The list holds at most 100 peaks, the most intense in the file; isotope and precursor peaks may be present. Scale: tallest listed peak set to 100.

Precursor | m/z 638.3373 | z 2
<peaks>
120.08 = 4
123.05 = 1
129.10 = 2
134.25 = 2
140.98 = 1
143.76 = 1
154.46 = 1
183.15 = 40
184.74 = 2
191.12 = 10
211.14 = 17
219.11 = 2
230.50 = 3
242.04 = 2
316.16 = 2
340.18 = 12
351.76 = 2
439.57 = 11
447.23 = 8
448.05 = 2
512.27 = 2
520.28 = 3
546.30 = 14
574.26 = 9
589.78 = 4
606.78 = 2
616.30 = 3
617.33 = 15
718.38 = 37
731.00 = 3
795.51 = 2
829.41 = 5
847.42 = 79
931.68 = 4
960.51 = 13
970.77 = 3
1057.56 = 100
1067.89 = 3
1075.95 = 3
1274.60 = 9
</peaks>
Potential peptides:
  AFPIETAVSNAR, 0.99
Mods: none
Precursor neutral mass: 1274.660 Da
Peak identities: F immonium (120.08) | internal PI-CO (183.15) | a2 (191.12) | internal PI (211.14) | b2 (219.11) | b3 (316.16) | internal PIE (340.18) | y4 (447.23) | y10-H2O++ (520.28) | y5 (546.30) | y6 (617.33) | y7 (718.38) | y8-H2O (829.41) | y8 (847.42) | y9 (960.51) | y10 (1057.56)

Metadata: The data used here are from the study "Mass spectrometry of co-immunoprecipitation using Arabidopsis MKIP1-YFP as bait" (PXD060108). The sample was taken from Arabidopsis thaliana. Conditions of this sample: strain: Col-0; extract: anti-YFP co-immunoprecipitate. Proteolytic enzyme: trypsin. The peptides were measured on Q Exactive. Fragments with a clear isotope pattern were recalculated as singly charged ions.